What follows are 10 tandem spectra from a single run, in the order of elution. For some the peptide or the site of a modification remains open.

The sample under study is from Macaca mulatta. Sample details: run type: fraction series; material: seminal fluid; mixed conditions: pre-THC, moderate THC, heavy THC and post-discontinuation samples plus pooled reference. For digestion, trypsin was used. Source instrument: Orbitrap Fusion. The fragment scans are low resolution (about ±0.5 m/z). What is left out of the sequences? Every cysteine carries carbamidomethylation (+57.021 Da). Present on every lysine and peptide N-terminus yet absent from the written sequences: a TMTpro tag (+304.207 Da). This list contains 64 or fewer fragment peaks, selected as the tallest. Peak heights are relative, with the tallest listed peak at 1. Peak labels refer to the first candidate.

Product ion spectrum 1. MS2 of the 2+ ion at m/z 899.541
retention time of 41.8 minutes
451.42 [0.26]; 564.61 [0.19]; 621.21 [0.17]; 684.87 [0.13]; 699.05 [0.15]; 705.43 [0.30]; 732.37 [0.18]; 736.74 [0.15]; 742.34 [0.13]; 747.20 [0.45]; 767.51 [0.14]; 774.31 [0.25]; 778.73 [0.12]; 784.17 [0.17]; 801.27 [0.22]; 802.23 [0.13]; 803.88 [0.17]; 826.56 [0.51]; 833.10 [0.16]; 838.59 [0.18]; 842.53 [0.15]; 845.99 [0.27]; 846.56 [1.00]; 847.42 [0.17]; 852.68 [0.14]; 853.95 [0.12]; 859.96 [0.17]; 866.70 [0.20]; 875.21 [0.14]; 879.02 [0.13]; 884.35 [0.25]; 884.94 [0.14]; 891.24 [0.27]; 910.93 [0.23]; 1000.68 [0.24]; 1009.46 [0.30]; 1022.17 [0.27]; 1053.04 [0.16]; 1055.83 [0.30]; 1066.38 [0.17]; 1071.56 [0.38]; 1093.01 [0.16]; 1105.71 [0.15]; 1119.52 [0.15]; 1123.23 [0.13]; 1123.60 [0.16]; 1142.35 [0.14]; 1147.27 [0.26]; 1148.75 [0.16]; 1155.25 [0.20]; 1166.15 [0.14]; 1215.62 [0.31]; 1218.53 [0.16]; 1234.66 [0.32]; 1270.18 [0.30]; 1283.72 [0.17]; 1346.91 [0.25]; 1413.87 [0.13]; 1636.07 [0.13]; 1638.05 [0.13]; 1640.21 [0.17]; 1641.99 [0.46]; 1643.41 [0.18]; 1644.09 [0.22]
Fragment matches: no ion series assigned
Suggested sequence: no confident match

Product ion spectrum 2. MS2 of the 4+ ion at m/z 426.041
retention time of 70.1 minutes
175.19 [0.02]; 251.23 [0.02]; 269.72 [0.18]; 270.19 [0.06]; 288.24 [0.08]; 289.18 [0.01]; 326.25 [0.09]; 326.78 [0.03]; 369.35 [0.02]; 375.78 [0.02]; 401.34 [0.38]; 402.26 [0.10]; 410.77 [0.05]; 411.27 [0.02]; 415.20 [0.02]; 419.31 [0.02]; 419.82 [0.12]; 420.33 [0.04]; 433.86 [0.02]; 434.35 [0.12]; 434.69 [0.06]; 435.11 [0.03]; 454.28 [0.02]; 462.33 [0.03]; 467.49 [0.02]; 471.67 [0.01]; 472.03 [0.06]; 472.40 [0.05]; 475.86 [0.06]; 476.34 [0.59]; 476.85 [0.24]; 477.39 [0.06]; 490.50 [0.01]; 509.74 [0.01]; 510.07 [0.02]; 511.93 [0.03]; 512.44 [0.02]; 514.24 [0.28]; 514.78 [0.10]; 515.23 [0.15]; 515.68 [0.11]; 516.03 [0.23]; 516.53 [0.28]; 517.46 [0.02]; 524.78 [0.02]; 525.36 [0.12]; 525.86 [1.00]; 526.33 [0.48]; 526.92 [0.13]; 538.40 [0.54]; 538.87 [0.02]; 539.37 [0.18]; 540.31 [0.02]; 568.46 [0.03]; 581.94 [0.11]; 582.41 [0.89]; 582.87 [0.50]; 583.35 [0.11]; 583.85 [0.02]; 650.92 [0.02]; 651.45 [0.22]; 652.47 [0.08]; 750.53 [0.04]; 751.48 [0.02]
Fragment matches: 175.19 is y1 +R, 288.24 is y2 +L, 401.34 is y3 +L, 538.40 is y4 +H, 269.72 is y4++, 651.45 is y5 +L, 326.25 is y5++, 750.53 is y6 +V, 419.82 is b2++ +KT, 476.34 is b3++ +L, 525.86 is b4++ +V, 582.41 is b5++ +L, 402.26 is y3 isotope, 652.47 is y5 isotope, 751.48 is y6 isotope
Suggested sequence: KTLVLHLLR
ID confidence: firm
Alternatives: none in contention
Modifications: only the fixed ones

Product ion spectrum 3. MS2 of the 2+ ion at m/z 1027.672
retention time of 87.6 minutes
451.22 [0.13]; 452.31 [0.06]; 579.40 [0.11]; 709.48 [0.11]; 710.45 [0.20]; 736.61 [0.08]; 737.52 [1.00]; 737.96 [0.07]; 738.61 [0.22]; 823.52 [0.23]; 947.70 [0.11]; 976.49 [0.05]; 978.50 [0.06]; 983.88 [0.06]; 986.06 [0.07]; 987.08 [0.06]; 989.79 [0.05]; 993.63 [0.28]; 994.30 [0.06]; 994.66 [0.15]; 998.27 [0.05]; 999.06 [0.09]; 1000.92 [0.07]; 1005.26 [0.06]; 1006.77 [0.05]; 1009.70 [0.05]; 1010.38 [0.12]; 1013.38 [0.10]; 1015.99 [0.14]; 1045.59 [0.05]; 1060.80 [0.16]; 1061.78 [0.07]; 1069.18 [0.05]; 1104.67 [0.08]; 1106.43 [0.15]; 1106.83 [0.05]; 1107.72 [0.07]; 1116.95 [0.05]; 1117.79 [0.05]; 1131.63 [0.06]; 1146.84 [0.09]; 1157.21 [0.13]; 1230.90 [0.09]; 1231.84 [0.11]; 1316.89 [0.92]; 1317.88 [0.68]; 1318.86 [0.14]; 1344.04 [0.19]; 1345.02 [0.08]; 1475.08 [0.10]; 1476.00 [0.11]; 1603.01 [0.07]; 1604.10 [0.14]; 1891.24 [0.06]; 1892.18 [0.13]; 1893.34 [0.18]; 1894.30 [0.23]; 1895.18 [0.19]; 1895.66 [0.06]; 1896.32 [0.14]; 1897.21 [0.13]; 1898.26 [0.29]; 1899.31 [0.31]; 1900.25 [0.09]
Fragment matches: no ion series assigned
Suggested sequence: no peptide assigned

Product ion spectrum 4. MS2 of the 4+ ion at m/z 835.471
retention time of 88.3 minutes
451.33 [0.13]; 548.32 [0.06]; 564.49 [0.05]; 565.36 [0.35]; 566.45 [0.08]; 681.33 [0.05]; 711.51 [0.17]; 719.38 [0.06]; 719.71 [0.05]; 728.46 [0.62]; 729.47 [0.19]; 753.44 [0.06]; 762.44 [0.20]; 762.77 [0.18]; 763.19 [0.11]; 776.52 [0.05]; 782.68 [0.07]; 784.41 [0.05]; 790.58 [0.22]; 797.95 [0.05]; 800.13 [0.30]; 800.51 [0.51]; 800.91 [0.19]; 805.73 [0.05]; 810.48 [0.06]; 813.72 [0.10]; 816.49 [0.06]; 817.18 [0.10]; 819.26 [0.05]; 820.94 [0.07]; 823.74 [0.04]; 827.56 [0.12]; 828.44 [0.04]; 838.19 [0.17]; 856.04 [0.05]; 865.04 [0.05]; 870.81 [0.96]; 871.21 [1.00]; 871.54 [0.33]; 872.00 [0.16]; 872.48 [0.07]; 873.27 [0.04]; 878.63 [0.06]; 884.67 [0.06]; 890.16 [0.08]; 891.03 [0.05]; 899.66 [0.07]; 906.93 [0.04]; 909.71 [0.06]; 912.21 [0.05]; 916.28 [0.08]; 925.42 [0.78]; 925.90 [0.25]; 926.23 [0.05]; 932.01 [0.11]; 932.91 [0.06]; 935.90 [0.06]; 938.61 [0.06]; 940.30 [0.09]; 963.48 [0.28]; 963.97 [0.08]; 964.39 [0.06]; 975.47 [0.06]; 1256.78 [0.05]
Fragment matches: no ion series assigned
Suggested sequence: unknown

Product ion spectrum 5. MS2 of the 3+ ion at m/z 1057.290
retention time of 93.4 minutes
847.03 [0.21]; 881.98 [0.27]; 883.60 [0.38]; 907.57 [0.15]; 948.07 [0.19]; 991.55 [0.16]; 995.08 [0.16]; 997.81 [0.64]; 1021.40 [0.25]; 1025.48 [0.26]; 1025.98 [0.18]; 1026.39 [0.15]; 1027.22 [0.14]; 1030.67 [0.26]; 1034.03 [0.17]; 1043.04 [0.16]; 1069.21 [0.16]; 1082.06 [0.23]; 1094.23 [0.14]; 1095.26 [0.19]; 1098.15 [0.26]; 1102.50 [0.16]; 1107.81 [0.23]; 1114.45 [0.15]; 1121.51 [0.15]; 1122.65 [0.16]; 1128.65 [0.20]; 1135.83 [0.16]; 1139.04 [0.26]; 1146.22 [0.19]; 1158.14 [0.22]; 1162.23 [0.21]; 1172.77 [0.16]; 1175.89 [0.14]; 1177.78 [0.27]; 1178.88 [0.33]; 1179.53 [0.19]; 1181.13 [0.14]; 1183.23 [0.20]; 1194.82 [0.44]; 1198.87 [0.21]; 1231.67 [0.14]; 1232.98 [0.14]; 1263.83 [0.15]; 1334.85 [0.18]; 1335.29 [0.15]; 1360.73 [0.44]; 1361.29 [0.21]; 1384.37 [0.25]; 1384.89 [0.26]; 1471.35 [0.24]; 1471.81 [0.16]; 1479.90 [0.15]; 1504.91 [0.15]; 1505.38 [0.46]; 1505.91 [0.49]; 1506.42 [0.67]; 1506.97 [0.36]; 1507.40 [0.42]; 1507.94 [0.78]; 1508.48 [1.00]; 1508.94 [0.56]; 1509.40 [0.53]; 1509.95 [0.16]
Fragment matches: 883.60 is y2 +KK, 1030.67 is y3 +F, 1177.78 is y4 +F, 1183.23 is y11++, 881.98 is b10++, 1360.73 is b15++
Suggested sequence: VVSTNYKQYAMVFFKK
ID confidence: fair
Alternatives: none in contention

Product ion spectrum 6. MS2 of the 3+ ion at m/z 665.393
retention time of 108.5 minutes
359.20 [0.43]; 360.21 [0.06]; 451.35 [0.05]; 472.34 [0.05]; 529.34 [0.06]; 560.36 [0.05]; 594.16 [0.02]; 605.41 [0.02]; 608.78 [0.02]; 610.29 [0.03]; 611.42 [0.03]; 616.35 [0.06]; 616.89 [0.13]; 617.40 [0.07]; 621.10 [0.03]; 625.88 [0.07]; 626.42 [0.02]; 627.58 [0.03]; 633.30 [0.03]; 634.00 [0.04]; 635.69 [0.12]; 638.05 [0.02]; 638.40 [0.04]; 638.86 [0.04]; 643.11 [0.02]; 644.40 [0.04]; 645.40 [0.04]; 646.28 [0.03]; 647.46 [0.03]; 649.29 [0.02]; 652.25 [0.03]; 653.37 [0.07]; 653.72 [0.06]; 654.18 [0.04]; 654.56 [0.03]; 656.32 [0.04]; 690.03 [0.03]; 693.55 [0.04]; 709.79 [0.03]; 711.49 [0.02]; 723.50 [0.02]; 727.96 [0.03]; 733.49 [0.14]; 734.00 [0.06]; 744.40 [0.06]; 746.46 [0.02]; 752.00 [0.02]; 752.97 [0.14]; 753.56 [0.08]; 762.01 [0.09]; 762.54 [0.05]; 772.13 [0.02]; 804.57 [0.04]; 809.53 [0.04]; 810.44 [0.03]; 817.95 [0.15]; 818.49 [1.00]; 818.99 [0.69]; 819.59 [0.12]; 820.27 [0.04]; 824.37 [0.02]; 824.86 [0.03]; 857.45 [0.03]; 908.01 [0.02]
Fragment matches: 359.20 is y3 +PSR, 472.34 is y4 +I, 529.34 is y5 +G, 644.40 is b3 +LLI, 733.49 is b11++, 762.01 is b12++ +G, 818.49 is b13++ +I, 752.97 is b12-H2O++, 360.21 is y3 isotope
Suggested sequence: LLIYAASSLQTGIPSR
ID confidence: fair
Alternatives: none in contention

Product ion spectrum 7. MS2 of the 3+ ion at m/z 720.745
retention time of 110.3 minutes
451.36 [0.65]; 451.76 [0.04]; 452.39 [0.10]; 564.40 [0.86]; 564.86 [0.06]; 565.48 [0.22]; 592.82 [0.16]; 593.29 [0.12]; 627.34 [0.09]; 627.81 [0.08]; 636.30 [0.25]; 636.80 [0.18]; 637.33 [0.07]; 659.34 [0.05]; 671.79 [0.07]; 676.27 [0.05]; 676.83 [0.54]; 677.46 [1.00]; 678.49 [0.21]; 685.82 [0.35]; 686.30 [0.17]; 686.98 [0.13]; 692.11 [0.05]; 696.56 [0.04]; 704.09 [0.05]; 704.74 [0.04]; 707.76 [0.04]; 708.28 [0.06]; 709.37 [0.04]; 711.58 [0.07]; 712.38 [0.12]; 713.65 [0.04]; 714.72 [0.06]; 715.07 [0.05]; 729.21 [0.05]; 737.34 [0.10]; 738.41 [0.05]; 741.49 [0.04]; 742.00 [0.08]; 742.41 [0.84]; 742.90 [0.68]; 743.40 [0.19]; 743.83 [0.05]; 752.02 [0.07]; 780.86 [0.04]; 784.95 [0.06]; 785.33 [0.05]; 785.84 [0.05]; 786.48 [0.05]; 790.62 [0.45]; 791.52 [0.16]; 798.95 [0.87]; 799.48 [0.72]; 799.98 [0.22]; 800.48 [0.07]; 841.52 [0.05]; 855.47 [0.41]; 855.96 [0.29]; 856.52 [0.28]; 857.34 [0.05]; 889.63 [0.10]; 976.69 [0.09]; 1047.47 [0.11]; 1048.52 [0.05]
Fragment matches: 451.36 is y1 +K, 564.40 is y2 +I, 677.46 is y3 +L, 790.62 is y4 +L, 889.63 is y5 +V, 976.69 is y6 +S, 712.38 is y9++ +YFH, 737.34 is b3 +MWD, 1047.47 is b5 +YF, 592.82 is b6++ +H, 636.30 is b7++ +S, 685.82 is b8++ +V, 742.41 is b9++ +L, 798.95 is b10++ +L, 855.47 is b11++ +I, 627.34 is b7-H2O++, 676.83 is b8-H2O++, 678.49 is y3 isotope, 738.41 is b3 isotope, 791.52 is y4 isotope, 1048.52 is b5 isotope
Suggested sequence: MWDYFHSVLLIK
ID confidence: firm
Alternatives: none in contention
Modifications: only the fixed ones

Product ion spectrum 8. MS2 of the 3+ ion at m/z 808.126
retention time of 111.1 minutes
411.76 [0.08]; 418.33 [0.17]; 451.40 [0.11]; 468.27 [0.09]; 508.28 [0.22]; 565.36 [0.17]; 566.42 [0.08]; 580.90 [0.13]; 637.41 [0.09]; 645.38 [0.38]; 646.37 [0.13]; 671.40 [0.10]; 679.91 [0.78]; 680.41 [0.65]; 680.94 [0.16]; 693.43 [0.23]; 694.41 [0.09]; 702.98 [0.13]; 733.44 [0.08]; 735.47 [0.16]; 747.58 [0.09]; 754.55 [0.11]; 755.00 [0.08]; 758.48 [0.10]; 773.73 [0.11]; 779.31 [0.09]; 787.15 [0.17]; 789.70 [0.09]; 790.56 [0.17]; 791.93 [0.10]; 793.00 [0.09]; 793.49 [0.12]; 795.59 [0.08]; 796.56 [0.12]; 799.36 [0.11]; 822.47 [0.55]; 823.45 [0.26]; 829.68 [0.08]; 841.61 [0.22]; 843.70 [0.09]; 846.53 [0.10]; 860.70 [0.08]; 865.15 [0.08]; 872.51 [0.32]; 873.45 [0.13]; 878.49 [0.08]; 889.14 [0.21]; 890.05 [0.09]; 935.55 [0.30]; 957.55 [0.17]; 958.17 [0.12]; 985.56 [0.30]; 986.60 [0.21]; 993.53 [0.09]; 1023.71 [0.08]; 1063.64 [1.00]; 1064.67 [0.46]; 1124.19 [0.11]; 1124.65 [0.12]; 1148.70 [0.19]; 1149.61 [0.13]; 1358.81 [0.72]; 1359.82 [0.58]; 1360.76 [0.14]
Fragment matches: no ion series assigned
Suggested sequence: none found

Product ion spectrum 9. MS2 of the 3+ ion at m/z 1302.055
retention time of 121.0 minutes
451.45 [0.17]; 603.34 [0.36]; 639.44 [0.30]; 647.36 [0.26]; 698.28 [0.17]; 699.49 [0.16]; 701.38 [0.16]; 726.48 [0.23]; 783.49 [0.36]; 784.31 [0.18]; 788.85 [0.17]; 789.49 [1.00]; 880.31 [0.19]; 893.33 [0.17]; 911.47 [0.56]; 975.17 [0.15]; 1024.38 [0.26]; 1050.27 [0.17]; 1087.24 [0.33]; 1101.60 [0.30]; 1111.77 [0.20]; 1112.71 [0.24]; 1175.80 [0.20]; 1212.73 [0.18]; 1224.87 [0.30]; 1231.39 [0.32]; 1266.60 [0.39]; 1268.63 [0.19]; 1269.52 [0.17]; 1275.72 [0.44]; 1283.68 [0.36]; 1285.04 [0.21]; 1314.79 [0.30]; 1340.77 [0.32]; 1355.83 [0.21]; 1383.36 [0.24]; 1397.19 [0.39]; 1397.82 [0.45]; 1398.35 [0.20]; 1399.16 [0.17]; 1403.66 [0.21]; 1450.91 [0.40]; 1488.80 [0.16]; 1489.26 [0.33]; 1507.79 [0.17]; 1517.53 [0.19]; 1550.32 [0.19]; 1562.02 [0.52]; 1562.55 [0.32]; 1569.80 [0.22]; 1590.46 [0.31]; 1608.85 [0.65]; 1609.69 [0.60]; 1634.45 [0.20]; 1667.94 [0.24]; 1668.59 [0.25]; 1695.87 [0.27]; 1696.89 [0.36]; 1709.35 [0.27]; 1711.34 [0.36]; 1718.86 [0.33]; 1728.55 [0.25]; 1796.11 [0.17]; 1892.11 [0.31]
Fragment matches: 451.45 is y1 +K, 639.44 is y3 +ST, 726.48 is y4 +S, 783.49 is y5 +G, 911.47 is y7 +GA, 1111.77 is y9 +SL, 1224.87 is y10 +L, 1355.83 is y11 +M, 647.36 is b4, 789.49 is b6 +AA, 1101.60 is b9 +PSQ, 1314.79 is b11 +NV, 1608.85 is b13 +FF, 1695.87 is b14 +S, 1892.11 is b16 +PV, 1340.77 is b24++, 1397.19 is b25++ +L, 1488.80 is b27-H2O++ or b27-NH3++, 1667.94 is a14 or b32-H2O++, 784.31 is y5 isotope, 1609.69 is b13 isotope
Suggested sequence: ALASAAPSQNVFFSPVSISVSLAMLSLGAGSSTK
ID confidence: good
Alternatives: none in contention
Modifications: only the fixed ones

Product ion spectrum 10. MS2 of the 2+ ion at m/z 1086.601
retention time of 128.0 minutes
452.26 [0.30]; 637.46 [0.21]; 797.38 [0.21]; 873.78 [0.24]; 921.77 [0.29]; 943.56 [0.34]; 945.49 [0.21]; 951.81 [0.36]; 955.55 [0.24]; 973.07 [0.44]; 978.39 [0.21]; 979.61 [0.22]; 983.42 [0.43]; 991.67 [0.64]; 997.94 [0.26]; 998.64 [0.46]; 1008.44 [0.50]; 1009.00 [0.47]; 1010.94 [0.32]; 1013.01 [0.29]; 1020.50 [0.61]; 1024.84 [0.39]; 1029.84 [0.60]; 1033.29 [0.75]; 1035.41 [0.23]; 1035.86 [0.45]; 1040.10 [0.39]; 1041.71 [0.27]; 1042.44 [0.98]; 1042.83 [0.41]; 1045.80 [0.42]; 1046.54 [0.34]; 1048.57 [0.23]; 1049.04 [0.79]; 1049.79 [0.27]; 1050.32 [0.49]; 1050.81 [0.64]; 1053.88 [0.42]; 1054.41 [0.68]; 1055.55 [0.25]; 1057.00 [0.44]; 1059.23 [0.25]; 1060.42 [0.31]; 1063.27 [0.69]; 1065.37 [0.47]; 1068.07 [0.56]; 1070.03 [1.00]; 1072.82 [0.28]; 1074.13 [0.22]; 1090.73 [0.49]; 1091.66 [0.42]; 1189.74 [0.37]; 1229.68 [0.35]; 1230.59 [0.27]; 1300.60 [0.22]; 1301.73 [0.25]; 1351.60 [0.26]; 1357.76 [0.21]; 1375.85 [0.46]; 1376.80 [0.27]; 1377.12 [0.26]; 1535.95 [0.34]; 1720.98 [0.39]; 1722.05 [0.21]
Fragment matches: 943.56 is y9, 1090.73 is y10 +F, 1189.74 is y11 +V, 1375.85 is y12 +W, 1535.95 is y13 +C, 1720.98 is y15 +GQ, 452.26 is b1 +F, 637.46 is b3 +GQ, 797.38 is b4 +C, 983.42 is b5 +W, 1229.68 is b7 +VF, 1300.60 is b8 +A, 1357.76 is b9 +G, 1072.82 is y10-H2O, 955.55 is a5, 1091.66 is y10 isotope, 1230.59 is b7 isotope, 1376.80 is y12 isotope, 1722.05 is y15 isotope
Suggested sequence: FGQCWVFAGILTTVLR
ID confidence: good
Alternatives: none in contention
Modifications: only the fixed ones